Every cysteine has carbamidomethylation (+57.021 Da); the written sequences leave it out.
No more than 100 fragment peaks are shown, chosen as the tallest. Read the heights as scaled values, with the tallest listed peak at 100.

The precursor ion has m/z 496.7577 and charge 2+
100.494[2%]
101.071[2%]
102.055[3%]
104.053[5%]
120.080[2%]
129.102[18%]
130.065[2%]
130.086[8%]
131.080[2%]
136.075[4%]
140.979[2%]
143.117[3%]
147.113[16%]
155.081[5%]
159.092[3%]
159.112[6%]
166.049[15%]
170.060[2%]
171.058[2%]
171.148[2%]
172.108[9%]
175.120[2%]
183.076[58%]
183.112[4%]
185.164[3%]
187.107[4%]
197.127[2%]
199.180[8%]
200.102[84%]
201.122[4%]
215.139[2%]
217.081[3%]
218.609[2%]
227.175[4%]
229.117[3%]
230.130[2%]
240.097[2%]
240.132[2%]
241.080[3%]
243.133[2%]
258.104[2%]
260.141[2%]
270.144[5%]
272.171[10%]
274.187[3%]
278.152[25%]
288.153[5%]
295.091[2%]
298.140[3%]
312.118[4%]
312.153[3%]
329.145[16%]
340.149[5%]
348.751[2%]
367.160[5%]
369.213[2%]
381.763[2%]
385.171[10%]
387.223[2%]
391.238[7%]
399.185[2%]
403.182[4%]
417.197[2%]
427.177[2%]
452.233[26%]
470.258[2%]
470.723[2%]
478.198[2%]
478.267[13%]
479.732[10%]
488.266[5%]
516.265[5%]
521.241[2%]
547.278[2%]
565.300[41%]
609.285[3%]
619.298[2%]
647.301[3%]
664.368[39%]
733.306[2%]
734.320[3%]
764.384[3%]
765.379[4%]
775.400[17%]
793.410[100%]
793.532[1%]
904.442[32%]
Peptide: AQEVSSLMK 99%
Elemental formula: C41H73N11O15S | Calculated mass: 991.5008 Da | Explained intensity: 75% | Cleavages seen: 7 of 8 | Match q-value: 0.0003 | Neutral mass: 991.501 Da | Order not fixed by the main ion series: A1-Q2
Peak identities:
y7: 793.410
b2: 200.102
b2-NH3: 183.076
y5: 565.300
y6: 664.368
y8-NH3: 904.442
y8-H2O^2: 452.233
y2: 278.152
y1-H2O: 129.102
y7-H2O: 775.400
b3: 329.145
y1: 147.113
y4: 478.267
a2: 172.108
y1-NH3: 130.086
y3: 391.238
int(VS-CO): 159.112
int(SSL-H2O): 270.144
M immonium: 104.053
int(SSL): 288.153
int(SL-H2O): 183.112
int(EVSS): 403.182
b3-NH3: 312.118
int(SL): 201.122
int(VS): 187.107
E immonium: 102.055
int(EV): 229.117
Q immonium: 101.071
y2-H2O: 260.141
int(VSSL): 387.223

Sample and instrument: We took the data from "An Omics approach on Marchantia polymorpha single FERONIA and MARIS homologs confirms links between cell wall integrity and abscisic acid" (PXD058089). Species of origin: Marchantia polymorpha. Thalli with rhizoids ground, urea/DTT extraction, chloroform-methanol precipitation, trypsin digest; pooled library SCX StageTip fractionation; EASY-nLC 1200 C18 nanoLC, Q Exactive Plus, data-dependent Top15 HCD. Recorded for this sample: run type: fraction series; material: thallus with rhizoids; pooled conditions: Tak-1, Tak-2, Mpfer-1, Mpmri-1; extract: strong cation exchange fractionation; fraction: SCX fraction 5. The digesting enzyme was trypsin. Setup: Q Exactive Plus, HCD.